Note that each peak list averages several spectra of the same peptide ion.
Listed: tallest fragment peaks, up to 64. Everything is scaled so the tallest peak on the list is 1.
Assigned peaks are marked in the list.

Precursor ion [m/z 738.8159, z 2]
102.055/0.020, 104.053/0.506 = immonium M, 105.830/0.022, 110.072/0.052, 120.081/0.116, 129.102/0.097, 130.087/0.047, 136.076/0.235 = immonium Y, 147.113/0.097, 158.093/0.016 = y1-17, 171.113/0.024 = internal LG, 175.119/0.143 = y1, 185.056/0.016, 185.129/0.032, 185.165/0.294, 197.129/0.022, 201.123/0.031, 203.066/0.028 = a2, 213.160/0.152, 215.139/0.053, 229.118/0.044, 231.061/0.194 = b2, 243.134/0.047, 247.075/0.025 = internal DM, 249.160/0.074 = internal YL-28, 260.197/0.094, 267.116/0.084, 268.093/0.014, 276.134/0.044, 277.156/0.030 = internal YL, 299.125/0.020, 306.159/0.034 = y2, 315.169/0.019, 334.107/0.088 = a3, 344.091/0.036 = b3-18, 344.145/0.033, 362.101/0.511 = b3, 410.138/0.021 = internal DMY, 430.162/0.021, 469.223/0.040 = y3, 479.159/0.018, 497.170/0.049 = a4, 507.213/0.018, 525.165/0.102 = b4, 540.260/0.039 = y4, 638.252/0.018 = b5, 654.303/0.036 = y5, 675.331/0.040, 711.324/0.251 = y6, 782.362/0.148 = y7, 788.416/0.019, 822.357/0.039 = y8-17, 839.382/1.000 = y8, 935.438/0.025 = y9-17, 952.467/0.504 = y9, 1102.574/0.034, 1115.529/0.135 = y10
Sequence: DDMYLGAGNAYMR
Confidence in the match: confident, 99%
Other candidates: -
Molecular formula: C62H93N17O21S2
Calculated monoisotopic mass: 1475.6173 Da
Matched intensity: 73%
From protein: Putative carbamoyltransferase YgeW (ygeW, Q46803)
Protein positions: 123-135
Species: Escherichia coli

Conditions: Sample species: Escherichia coli. Fragmented using HCD.